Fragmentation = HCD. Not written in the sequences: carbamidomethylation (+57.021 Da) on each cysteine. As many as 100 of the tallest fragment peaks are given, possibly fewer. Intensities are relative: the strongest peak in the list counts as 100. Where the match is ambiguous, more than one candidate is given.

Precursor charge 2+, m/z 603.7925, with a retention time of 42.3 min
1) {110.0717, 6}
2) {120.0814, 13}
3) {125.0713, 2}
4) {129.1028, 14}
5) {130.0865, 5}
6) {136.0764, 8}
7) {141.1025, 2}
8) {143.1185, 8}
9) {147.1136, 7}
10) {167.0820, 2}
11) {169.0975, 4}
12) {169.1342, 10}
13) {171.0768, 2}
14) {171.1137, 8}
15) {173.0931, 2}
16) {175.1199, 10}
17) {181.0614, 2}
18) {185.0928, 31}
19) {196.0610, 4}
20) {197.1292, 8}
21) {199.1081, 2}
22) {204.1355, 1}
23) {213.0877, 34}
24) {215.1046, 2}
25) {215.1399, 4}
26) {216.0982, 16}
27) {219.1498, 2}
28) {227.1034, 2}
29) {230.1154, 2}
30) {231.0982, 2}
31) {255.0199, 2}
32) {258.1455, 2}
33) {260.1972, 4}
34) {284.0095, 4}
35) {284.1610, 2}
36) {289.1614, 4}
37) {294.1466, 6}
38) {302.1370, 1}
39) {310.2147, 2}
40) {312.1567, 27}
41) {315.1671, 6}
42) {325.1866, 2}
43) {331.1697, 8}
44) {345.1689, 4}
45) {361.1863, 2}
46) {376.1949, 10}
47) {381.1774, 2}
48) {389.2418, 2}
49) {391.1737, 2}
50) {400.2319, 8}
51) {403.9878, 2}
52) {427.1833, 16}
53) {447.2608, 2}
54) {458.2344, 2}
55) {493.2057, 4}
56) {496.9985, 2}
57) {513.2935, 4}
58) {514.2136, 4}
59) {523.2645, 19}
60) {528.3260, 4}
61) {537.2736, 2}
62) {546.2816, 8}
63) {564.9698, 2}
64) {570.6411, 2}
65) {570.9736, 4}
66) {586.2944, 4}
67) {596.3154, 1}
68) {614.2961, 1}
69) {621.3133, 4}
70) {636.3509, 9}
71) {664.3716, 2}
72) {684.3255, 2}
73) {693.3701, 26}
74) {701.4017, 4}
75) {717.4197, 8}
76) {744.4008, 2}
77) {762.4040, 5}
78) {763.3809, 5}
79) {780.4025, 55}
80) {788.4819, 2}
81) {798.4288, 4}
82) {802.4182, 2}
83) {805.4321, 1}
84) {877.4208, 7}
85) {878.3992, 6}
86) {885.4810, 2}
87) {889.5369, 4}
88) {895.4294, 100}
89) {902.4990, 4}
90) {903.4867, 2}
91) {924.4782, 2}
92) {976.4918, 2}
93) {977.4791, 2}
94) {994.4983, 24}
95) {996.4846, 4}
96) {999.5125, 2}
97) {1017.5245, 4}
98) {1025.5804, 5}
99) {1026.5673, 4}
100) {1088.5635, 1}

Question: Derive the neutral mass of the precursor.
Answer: 1205.570 Da = 2 × (m/z − 1.00728).

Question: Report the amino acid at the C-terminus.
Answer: Arginine (R).

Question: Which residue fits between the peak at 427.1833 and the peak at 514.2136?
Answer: The residue mass of serine (S) is 87.0320, which matches the gap of 87.0303.

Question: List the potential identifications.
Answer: DPVDSGLFSNR
Match confidence: very strong, 99%

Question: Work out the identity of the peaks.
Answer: 175.1199 = y1+, 289.1614 = y2+, 376.1949 = y3+, 523.2645 = y4+, 636.3509 = y5+, 693.3701 = y6+, 780.4025 = y7+, 895.4294 = y8+, 994.4983 = y9+, 546.2816 = y10++, 213.0877 = b2+, 312.1567 = b3+, 427.1833 = b4+, 514.2136 = b5+, 684.3255 = b7+, 763.3809 = y7-NH3+, 877.4208 = y8-H2O+, 878.3992 = y8-NH3+, 976.4918 = y9-H2O+, 977.4791 = y9-NH3+, 537.2736 = y10-H2O++, 294.1466 = b3-H2O+, 185.0928 = a2+, 284.1610 = a3+, 143.1185 = int GL-CO, 169.1342 = int PV-CO, 171.1137 = int GL, 197.1292 = int PV, 215.1046 = int VD, 258.1455 = int SGL, 302.1370 = int VDS, 120.0814 = imm(F)